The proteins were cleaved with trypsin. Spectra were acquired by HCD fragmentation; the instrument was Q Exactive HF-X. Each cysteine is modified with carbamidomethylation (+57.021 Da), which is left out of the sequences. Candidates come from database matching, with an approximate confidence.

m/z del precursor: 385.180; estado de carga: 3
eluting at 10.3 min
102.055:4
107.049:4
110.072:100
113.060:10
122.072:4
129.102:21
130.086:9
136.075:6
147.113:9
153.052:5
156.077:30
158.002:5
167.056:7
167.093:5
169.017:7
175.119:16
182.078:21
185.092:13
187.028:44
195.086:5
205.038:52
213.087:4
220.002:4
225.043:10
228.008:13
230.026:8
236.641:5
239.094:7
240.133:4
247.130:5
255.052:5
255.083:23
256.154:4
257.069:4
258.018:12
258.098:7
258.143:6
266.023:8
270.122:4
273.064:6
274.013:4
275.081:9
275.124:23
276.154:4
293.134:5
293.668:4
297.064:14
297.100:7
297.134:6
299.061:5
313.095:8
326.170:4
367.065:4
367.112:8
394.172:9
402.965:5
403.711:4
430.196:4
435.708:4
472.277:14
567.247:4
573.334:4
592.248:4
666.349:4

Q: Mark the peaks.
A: 102.055 imm(E), 110.072 imm(H), 129.102 y1-H2O, 130.086 y1-NH3, 147.113 y1, 185.092 a2, 213.087 b2, 236.641 y4^2, 258.143 y2-H2O, 276.154 y2, 326.170 internal PVE, 403.711 y8-CH4SO^2, 435.708 y8^2, 472.277 y4, 666.349 y6

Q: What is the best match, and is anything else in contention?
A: DPAGM[Oxidation]GHPVEK, almost certain

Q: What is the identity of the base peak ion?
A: You are looking at imm(H) at m/z 110.072, which corresponds to the immonium ion of histidine.

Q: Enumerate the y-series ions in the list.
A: y1, y2, y4, y6 and y8.

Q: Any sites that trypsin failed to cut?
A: None present.

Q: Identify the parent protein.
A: ATP sulfurylase 1, chloroplastic (APS1, Q9LIK9), residues 351 to 361; number of other genes with the same peptide: 2.